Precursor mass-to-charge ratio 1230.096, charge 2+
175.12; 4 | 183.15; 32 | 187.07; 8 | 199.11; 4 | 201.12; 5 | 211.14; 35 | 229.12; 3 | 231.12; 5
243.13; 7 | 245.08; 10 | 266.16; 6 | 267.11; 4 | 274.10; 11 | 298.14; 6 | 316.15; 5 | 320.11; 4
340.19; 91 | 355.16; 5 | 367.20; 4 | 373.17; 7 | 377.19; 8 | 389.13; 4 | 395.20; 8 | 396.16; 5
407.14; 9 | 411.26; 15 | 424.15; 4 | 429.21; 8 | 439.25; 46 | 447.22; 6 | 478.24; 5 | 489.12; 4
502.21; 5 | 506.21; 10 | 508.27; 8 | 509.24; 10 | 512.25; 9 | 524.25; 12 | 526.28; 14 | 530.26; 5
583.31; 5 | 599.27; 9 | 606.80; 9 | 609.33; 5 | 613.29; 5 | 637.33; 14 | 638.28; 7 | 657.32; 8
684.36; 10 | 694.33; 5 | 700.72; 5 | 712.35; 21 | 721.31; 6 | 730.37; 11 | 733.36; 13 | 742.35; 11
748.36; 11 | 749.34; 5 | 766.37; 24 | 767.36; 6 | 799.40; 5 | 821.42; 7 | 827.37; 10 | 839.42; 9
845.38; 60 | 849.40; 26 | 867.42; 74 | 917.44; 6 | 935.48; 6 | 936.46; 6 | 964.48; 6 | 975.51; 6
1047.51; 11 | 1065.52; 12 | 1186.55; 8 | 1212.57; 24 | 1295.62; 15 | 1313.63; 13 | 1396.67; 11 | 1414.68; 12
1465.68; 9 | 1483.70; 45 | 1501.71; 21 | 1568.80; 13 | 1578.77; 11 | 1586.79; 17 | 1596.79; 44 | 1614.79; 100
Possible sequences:
1. KHEELETPTFTTSIPIEVSGED, confident, 99%
Explained intensity: 79%
Cleavages seen: 16 of 21
Order taken from the database: K1-H2, P15-E17, G20-D22
Labelled peaks: int(IP-CO) 183.15, int(GE) 187.07, int(TP) 199.11, int(SI) 201.12, int(IP) 211.14, int(EV) 229.12, int(EL) 243.13, y2-H2O 245.08, b2 266.16, int(HE) 267.11, int(SGE) 274.10, y3 320.11, int(PIE) 340.19, a3 367.20, int(EVSG) 373.17, b3-H2O 377.19, y4-H2O 389.13, b3 395.20, y4 407.14, int(SIPI) 411.26, int(PIEV) 439.25, int(TPTF) 447.22, y5 506.21, int(HEEL) 509.24, b4 524.25, int(PIEVS) 526.28, int(PIEVSG) 583.31, a5 609.33, b5 637.33, b11²⁺ 657.32, b13-H2O²⁺ 742.35, b6-H2O 748.36, b6-NH3 749.34, b6 766.37, b14-NH3²⁺ 799.40, y8-H2O 827.37, a7 839.42, y8 845.38, b7-H2O 849.40, b7 867.42, b8 964.48, b9-H2O 1047.51, b9 1065.52, b10 1212.57, b11-H2O 1295.62, b11 1313.63, b12-H2O 1396.67, b12 1414.68, b13-H2O 1483.70, b13 1501.71, a14 1586.79, b14-H2O 1596.79, b14 1614.79

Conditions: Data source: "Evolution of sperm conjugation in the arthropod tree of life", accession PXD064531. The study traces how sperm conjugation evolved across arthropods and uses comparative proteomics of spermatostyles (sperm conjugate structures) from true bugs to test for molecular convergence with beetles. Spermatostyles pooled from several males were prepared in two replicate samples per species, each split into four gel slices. The sample: organism: Cuerna striata; material: spermatostyles (pooled from several males); extract: SDS-PAGE gel slice, in-gel tryptic digest; fraction: gel slice 3. Digest: trypsin. Acquired on Orbitrap Fusion Lumos.